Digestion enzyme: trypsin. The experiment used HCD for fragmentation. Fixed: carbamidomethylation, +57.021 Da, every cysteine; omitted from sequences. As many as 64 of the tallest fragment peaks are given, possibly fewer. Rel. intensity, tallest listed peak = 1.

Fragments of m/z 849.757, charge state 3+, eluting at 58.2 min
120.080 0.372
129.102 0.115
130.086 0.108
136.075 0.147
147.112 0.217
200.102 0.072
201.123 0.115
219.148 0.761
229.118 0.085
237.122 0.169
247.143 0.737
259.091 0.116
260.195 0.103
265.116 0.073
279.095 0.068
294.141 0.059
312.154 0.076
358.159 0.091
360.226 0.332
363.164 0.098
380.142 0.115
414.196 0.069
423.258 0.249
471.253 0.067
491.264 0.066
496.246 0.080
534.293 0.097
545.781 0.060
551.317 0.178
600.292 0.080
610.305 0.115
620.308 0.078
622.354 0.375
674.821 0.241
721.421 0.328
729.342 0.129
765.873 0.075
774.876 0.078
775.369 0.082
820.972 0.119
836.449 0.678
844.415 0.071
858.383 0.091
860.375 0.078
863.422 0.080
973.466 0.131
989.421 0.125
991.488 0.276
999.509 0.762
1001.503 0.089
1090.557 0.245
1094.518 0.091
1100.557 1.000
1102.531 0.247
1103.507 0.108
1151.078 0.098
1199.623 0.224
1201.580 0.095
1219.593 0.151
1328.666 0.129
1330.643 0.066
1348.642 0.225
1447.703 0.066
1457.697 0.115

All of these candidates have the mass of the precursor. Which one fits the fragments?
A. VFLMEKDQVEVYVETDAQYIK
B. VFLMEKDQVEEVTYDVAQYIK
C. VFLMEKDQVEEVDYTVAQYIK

B (VFLMEKDQVEEVTYDVAQYIK).

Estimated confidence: 99%
Assignments:
| m/z | ion |
|---|---|
| 147.11 | y1 |
| 260.20 | y2 |
| 423.26 | y3 |
| 551.32 | y4 |
| 622.35 | y5 |
| 721.42 | y6 |
| 836.45 | y7 |
| 999.51 | y8 |
| 1100.56 | y9 |
| 1199.62 | y10 |
| 1328.67 | y11 |
| 1457.70 | y12 |
| 1094.52 | y18++ |
| 247.14 | b2 |
| 360.23 | b3 |
| 491.26 | b4 |
| 620.31 | b5 |
| 863.42 | b7 |
| 991.49 | b8 |
| 496.25 | b8++ |
| 1090.56 | b9 |
| 545.78 | b9++ |
| 1219.59 | b10 |
| 610.31 | b10++ |
| 1348.64 | b11 |
| 674.82 | b11++ |
| 1447.70 | b12 |
| 774.88 | b13++ |
| 129.10 | y1-H2O |
| 130.09 | y1-NH3 |
| 534.29 | y4-NH3 |
| 973.47 | b8-H2O |
| 1201.58 | b10-H2O |
| 1330.64 | b11-H2O |
| 765.87 | b13-H2O++ |
| 219.15 | a2 |
| 200.10 | internal-AQ |
| 201.12 | internal-VT |
| 229.12 | internal-VE |
| 237.12 | internal-TY-CO |
| 259.09 | internal-EE |
| 265.12 | internal-TY |
| 279.10 | internal-YD |
| 358.16 | internal-VEE |
| 363.16 | internal-AQY |
| 380.14 | internal-TYD |
| 414.20 | internal-DVAQ |
| 471.25 | internal-KDQV |
| 120.08 | Imm-F |
| 136.08 | Imm-Y |